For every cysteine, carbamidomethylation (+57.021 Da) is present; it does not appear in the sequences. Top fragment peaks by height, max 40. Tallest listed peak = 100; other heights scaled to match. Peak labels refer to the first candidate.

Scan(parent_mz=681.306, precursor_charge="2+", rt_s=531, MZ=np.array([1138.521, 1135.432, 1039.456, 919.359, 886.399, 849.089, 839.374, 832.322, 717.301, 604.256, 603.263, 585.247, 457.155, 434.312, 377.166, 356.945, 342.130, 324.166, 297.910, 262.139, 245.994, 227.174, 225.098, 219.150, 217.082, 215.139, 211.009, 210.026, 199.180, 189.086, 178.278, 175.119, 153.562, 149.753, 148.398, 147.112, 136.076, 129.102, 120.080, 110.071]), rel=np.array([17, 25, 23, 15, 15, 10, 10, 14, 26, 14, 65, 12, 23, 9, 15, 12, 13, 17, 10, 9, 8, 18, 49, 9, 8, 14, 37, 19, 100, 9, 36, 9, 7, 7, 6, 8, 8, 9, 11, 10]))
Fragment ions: y1 +K = 147.112 | y2 +D = 262.139 | y3 +D = 377.166 | y5 +PE = 603.263 | y6 +N = 717.301 | y7 +D = 832.322 | y8 +S = 919.359 | y10 +SE = 1135.432 | b2 +LI = 227.174 | y1-H2O = 129.102 | y5-H2O = 585.247 | b8-NH3 = 839.374 | a2 = 199.180 | internal SE-CO = 189.086 | internal SE = 217.082 | internal PED = 342.130 | internal PEDD = 457.155
Proposed peptide: LISESDNPEDDK
Match confidence: 0.99
Elemental formula: C55H88N14O26
Explained intensity: 51%
Bonds covered: 8 of 11
Peptide ends: one end was not made by the enzyme
Order not fixed by the main ion series: S3-E4, P8-E9

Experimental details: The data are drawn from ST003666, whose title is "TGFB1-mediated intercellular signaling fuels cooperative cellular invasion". The sample was taken from Homo sapiens. Conditions of this sample: material: conditioned medium; strain: leader subpopulation. Digestion of the proteins employed trypsin. Fragmentation was carried out by HCD, with Thermo Orbitrap Fusion Lumos Tribrid as the instrument.